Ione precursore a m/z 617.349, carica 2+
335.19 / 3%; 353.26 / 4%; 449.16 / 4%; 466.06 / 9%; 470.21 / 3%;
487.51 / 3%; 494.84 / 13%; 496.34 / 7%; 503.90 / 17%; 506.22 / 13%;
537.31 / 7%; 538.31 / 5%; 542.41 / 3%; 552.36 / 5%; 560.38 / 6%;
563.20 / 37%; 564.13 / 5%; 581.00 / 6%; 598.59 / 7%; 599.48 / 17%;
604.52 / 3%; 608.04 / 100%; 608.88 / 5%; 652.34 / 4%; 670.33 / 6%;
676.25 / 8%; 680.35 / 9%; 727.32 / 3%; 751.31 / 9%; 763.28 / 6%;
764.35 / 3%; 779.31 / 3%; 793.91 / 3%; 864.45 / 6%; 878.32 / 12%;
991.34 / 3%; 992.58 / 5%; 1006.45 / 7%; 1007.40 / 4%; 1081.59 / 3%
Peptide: QLQLAQEAAQK[Label:13C(6)]
P(correct): 99%
Mods: a heavy SILAC label on K11
Calculated mass: 1232.6820 Da
Cleavages seen: 5 of 10
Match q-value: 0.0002
Source protein: Plectin (Plec, Q9QXS1)
Species: Mus musculus
Measured neutral mass: 1232.683 Da
Order taken from the database: Q1-L2, Q3-L4, E7-Q10
Identified fragments: 552.36 (y(5)+) | 680.35 (y(6)+ +Q) | 751.31 (y(7)+ +A) | 992.58 (y(9)+ +QL) | 1081.59 (b(10)+) | 335.19 (y(3)-NH3+) | 353.26 (b(3)-NH3+) | 537.31 (b(5)-NH3+) | 608.04 (parent-H2O++)

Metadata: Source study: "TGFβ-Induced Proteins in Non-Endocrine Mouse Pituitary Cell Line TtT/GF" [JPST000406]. Species of origin: Mus musculus. Recorded for this sample: strain: TtT/GF; material: cultured cells; silac mix: vehicle (light) and TGFβ (heavy); fraction: fraction 12. Enzyme used for proteolysis: trypsin. Note that the instrument was LTQ Orbitrap. Fragment masses are of low resolution, good to about 0.5 m/z.